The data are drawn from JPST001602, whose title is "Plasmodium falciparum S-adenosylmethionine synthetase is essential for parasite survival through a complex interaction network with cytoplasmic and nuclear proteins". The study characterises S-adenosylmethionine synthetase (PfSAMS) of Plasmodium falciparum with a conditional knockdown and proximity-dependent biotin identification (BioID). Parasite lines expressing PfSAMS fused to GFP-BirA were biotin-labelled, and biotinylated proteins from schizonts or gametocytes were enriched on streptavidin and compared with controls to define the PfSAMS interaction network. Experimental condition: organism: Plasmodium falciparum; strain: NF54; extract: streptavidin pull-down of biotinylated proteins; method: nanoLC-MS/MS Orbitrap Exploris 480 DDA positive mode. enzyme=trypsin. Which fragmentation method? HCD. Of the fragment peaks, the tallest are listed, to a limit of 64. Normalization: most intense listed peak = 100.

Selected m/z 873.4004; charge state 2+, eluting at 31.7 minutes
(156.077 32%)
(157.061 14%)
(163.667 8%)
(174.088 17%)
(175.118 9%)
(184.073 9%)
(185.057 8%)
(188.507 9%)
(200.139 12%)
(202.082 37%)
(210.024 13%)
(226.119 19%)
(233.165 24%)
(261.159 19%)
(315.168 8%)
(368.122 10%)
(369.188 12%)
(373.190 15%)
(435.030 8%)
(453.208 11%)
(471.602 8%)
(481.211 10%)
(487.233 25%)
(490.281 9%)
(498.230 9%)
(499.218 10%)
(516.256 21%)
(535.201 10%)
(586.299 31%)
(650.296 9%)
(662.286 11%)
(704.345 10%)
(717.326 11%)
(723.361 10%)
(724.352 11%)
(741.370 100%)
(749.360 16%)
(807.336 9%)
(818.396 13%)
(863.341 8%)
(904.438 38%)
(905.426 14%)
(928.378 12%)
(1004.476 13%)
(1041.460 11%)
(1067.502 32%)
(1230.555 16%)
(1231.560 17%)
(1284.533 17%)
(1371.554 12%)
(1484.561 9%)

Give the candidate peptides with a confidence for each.
  NSGGSLYYYPQFNVH: near certain, 99%

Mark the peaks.
- 741.370: y(6)
- 904.438: y(7)
- 202.082: b(2)
- 1067.502: y(8)
- 156.077: y(1)
- 586.299: PQFNV internal
- 487.233: PQFN internal
- 516.256: y(4)
- 226.119: PQ internal
- 174.088: a(2)
- 1231.560: b(11) iso1
- 1230.555: b(11)
- 373.190: PQF internal
- 369.188: y(3)
- 724.352: y(6)-NH3
- 662.286: b(7)-NH3
- 499.218: b(6)-NH3
- 498.230: b(6)-H2O
- 184.073: b(2)-H2O
- 185.057: b(2)-NH3
- 315.168: GGSL internal